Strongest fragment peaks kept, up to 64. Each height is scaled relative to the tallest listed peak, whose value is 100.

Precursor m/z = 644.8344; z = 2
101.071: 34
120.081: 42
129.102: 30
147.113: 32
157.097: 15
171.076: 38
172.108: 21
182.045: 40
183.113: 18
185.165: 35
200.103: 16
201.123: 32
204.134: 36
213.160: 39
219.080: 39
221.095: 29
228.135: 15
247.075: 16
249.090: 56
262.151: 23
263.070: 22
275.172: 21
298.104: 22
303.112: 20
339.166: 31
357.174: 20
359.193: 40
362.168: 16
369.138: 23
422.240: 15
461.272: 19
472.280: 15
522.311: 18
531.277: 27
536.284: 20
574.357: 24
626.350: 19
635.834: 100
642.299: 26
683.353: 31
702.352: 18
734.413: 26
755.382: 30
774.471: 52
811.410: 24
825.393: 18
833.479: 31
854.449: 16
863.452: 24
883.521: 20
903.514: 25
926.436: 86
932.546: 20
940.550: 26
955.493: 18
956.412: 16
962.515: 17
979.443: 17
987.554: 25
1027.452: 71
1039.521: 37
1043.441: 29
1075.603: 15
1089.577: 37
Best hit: QADAESIINSLK, probability 90%
PTMs: none | Calculated monoisotopic mass: 1287.6670 Da | Matched intensity: 25% | Bond coverage: 6 of 11 | Protein: Valine--tRNA ligase (valS, A0A412YI93) | Protein positions: 857-868 | Species: Bacteroides intestinalis | Precursor neutral mass: 1287.654 Da
Fragment annotation: 147.113 -> y1+ +K, 461.272 -> y4+ +NSL, 574.357 -> y5+ +I, 774.471 -> y7+ +SI, 903.514 -> y8+ +E, 1089.577 -> y10+ +DA, 200.103 -> b2+ +QA, 129.102 -> y1-H2O+, 536.284 -> y10-H2O++, 298.104 -> b3-NH3+, 369.138 -> b4-NH3+, 101.071 -> a1+, 172.108 -> a2+, 635.834 -> precursor-H2O++

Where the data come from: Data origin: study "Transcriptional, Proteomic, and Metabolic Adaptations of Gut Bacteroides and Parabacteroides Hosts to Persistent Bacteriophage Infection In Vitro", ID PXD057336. Peptides were produced with trypsin as the protease. Precursors were fragmented using HCD; instrument: Orbitrap Exploris 480.